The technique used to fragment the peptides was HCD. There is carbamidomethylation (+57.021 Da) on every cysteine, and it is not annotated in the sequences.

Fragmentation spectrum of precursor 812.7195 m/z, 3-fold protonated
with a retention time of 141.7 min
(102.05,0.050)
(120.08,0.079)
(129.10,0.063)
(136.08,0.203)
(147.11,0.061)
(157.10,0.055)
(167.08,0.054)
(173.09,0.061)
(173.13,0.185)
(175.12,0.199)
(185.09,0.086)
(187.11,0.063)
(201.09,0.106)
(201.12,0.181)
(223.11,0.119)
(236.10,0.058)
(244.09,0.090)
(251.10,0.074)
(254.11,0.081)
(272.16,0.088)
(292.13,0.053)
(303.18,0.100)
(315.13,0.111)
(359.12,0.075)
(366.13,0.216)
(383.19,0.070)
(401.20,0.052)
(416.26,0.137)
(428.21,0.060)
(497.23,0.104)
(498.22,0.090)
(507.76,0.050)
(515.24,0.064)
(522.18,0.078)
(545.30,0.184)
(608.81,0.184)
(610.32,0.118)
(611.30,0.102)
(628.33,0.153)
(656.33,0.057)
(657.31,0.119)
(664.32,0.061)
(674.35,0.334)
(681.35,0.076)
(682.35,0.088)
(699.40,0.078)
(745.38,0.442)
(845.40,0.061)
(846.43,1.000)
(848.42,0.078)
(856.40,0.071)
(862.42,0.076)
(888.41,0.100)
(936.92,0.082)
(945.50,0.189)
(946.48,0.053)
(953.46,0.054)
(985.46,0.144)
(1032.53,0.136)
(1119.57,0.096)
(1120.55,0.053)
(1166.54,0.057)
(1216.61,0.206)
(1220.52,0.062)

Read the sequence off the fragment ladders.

Charge 3+ and m/z 812.7195 put the neutral mass of the precursor at 2435.137 Da.

y series, read from the C-terminus, starting from water plus a proton (19.018):
y1 175.12: +156.10 = R
y2 303.18: +128.06 = Q
y3 416.26: +113.08 = L/I
y4 545.30: +129.04 = E
y5 674.35: +129.05 = E
y6 745.38: +71.03 = A
y7 846.43: +101.05 = T
y8 945.50: +99.07 = V
y9 1032.53: +87.03 = S
y10 1119.57: +87.04 = S
y11 1216.61: +97.04 = P
What remains between the final y ion and the whole peptide (MH+)? 1219.53 = a gap of unknown composition

Series: b; read from: N-terminus; start: a proton (1.007):
b2 201.12: +200.11 = perhaps L/I + S, or T + V (order unknown)
b3 272.16: +71.04 = A
b4 401.20: +129.04 = E
b5 515.24: +114.04 = N
b6 628.33: +113.09 = L/I
b8 862.42: +234.09 = perhaps A + Y, or F + S (order unknown)

From b 862.42, y 1216.61 and the neutral mass: 358.12 = a gap of unknown composition

The steps fix <200.11>AENL<234.09><358.12>PSSVTAEELQR, where a mass stands for residues that they leave open. L stands for leucine or isoleucine, which have the same mass.

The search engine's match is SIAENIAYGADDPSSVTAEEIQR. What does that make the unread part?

SI accounts for the 200.11 gap (calc. 200.116).
AY accounts for the 234.09 gap (calc. 234.100).
GADD accounts for the 358.12 gap (calc. 358.112).
Whole peptide: calculated 2435.145 Da, measured 2435.137.

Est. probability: 99%
Annotated peaks:
| m/z | ion |
|---|---|
| 102.05 | imm E |
| 136.08 | imm Y |
| 157.10 | internal-PS-CO |
| 167.08 | internal-PS-H2O |
| 173.09 | internal-TA |
| 173.13 | a2 |
| 175.12 | y1 |
| 185.09 | internal-PS |
| 187.11 | internal-SV |
| 201.09 | internal-AE |
| 201.12 | b2 |
| 244.09 | internal-EN |
| 272.16 | b3 |
| 292.13 | internal-AYG |
| 303.18 | y2 |
| 315.13 | internal-AEN |
| 359.12 | internal-GADD |
| 383.19 | b4-H2O |
| 401.20 | b4 |
| 416.26 | y3 |
| 428.21 | internal-IAEN |
| 497.23 | b5-H2O |
| 498.22 | b5-NH3 |
| 507.76 | y9-H2O²⁺ |
| 515.24 | b5 |
| 545.30 | y4 |
| 608.81 | y11²⁺ |
| 610.32 | b6-H2O |
| 611.30 | b6-NH3 |
| 628.33 | b6 |
| 656.33 | y5-H2O |
| 657.31 | y5-NH3 |
| 674.35 | y5 |
| 681.35 | b7-H2O |
| 682.35 | b7-NH3 |
| 745.38 | y6 |
| 845.40 | b8-NH3 |
| 846.43 | y7 |
| 862.42 | b8 |
| 945.50 | y8 |
| 1032.53 | y9 |
| 1119.57 | y10 |
| 1166.54 | y22-NH3²⁺ |
| 1216.61 | y11 |